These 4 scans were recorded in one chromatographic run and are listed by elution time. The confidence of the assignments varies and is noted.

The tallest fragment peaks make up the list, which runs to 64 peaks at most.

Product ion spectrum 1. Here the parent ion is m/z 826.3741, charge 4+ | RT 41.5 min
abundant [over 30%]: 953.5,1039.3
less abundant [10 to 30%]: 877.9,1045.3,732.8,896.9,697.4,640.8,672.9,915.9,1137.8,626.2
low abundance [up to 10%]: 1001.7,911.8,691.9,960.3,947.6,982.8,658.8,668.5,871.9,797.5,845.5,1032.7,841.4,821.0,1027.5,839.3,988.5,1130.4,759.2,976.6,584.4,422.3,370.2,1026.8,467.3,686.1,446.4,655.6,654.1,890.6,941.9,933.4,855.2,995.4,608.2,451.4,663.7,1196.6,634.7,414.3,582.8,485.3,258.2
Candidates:
* GMP[Oxidation]GSP[Oxidation]GGPGSDGKP[Oxidation]GPP[Oxidation]GSQGESGRPGP[Oxidation]P[Oxidation]GPSGPR (confidence 15%)
* GM[Oxidation]PGSP[Oxidation]GGPGSDGKP[Oxidation]GPP[Oxidation]GSQGESGRP[Oxidation]GPP[Oxidation]GPSGPR (confidence 15%)
The doubt is over which residue is modified.
Marked peaks for the leading candidate: 626.2: y13++ | 640.8: y20+++ | 697.4: y22+++ | 877.9: y28+++ | 915.9: y30+++ | 953.5: b22-H2O++ or y31+++ | 960.3: y20++ | 988.5: y21++ | 1039.3: y34+++ | 1045.3: y22++ | 1137.8: y24++

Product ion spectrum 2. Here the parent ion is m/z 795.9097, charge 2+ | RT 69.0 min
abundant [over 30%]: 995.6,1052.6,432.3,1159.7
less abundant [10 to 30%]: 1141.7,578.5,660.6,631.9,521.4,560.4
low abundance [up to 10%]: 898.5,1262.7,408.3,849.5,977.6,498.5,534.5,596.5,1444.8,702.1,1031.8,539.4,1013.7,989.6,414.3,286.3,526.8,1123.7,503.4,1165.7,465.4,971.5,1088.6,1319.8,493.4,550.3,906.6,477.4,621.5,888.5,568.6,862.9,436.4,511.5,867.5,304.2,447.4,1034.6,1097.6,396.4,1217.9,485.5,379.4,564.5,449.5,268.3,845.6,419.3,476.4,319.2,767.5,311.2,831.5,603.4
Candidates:
* GLTGPIGPP[Oxidation]GPAGAP[Oxidation]GDK (confidence 75%)
Marked peaks: 319.2: y3 | 408.3: b5-H2O | 414.3: y4-H2O | 432.3: y4 | 498.5: y11++ | 503.4: y5 | 521.4: b6-H2O | 526.8: y12++ | 539.4: b6 | 560.4: y6 | 578.5: b7-H2O | 596.5: b7 | 631.9: y14++ | 660.6: y15++ | 702.1: y16-H2O++ | 845.6: b10-H2O | 898.5: y10 | 977.6: y11-H2O | 995.6: y11 | 1013.7: b12-H2O | 1031.8: b12 | 1052.6: y12 | 1088.6: b13 | 1141.7: b14-H2O | 1159.7: b14 | 1165.7: y13 | 1262.7: y14 | 1319.8: y15 | 1444.8: b17

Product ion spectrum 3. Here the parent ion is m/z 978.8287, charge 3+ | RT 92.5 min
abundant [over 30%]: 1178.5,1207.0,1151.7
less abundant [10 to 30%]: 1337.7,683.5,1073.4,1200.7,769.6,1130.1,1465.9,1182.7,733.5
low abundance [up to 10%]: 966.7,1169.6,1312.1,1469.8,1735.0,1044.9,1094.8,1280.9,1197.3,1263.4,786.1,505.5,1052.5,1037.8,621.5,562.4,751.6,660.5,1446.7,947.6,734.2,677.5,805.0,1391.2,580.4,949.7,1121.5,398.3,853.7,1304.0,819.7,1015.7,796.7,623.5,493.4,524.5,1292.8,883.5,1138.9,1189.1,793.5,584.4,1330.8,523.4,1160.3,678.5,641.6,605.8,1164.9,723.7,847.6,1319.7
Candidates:
* GPTGPIGPP[Oxidation]GPAGQPGDKGEGGAP[Oxidation]GLP[Oxidation]GIAGPR (confidence 60%)
* GPTGPIGP[Oxidation]PGPAGQPGDKGEGGAP[Oxidation]GLP[Oxidation]GIAGPR (confidence 5%)
* GPTGPIGPP[Oxidation]GPAGQPGDKGEGGAP[Oxidation]GLPGIAGP[Oxidation]R (confidence 5%)
The doubt is over which residue is modified.
Marked peaks for the leading candidate: 523.4: b6 | 562.4: b7-H2O | 580.4: b7 | 677.5: b8 | 678.5: b8 isotope | 683.5: y7 | 733.5: y16++ | 796.7: y8 | 847.6: b10 | 853.7: y9 | 883.5: b20-H2O++ | 966.7: y10 | 1015.7: b12 | 1037.8: y11 | 1044.9: y23++ | 1073.4: y24++ | 1094.8: y12 | 1151.7: y13 | 1178.5: y26++ | 1182.7: b14-H2O | 1200.7: b14 | 1207.0: y27++ | 1263.4: y28++ | 1280.9: y14 | 1304.0: b30++ | 1312.1: y29++ | 1337.7: y15 | 1465.9: y16 | 1469.8: b17 | 1735.0: y19

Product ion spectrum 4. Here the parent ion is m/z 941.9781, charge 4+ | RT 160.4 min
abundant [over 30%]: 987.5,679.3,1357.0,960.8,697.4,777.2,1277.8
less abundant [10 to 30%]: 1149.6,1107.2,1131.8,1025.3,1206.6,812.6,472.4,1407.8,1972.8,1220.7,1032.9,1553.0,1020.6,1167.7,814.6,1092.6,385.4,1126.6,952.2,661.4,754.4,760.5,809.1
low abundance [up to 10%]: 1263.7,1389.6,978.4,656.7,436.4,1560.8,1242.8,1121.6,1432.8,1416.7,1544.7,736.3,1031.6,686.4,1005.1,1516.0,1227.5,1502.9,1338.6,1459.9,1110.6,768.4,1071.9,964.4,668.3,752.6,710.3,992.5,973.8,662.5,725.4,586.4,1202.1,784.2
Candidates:
* DGQEGPIGPP[Oxidation]GPQGEQGVEGAPAAPVPQVAFSAALSLPR (confidence 35%)
Marked peaks: 385.4: y3 | 472.4: y4 | 656.7: y6 | 679.3: y13++ | 697.4: b7 | 754.4: b8 | 777.2: y15++ | 812.6: y16++ | 814.6: y8 | 960.8: y20++ | 978.4: b21-H2O++ | 987.5: b21++ | 1025.3: y21++ | 1032.9: y10 | 1107.2: b24++ | 1131.8: y11 | 1242.8: y12-NH3 | 1357.0: y13 | 1432.8: b15 | 1553.0: y15 | 1560.8: b16

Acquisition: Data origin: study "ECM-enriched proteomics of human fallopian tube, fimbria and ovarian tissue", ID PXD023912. Sample species: Homo sapiens. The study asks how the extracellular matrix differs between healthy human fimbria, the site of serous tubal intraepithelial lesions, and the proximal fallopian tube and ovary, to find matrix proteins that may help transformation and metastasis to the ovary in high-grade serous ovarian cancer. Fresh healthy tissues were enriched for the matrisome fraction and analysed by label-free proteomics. Conditions of this sample: material: ovary; clinical group: healthy; extract: ECM-enriched fraction. Protein cleavage by trypsin. Acquisition was done on Q Exactive. Fragments were measured at unit resolution, so match them within 0.5 m/z.